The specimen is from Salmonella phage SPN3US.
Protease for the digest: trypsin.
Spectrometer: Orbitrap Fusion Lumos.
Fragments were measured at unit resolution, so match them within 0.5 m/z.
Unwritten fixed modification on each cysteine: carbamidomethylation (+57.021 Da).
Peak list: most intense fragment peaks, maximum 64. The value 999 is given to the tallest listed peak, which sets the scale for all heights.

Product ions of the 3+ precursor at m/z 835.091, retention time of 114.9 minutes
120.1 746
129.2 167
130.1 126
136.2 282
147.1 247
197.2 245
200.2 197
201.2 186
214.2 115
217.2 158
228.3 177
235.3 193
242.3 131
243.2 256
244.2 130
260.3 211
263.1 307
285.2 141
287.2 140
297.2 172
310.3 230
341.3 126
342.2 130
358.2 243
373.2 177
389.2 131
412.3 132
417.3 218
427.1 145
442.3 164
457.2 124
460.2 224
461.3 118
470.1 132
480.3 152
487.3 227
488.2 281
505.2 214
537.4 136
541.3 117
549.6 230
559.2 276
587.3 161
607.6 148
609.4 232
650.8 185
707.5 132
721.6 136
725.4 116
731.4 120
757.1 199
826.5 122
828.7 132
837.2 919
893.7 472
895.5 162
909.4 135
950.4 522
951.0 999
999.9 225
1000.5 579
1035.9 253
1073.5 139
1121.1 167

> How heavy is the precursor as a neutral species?
The m/z less the proton mass (1.00728), all multiplied by 3, is 2502.251 Da.

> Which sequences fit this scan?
{"FDGNAVNICANDDLRDILNLLK": "99%"}

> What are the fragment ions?
F immonium 120.1, y1 147.1, y2-H2O 242.3, y2-NH3 243.2, y2 260.3, b2 263.1, y3 373.2, y4 487.3, b5-NH3 488.2, b5 505.2, y9²⁺ 549.6, b6-NH3 587.3, y12²⁺ 721.6, y13²⁺ 757.1, y7 or y14-NH3²⁺ 828.7, y14²⁺ 837.2, y15²⁺ 893.7, y16²⁺ 950.4, y17²⁺ or b18-H2O²⁺ 999.9, y18²⁺ 1035.9, y20²⁺ 1121.1

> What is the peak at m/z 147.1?
The peak at m/z 147.1 belongs to y1, i.e. the last residue (K), charge 1+.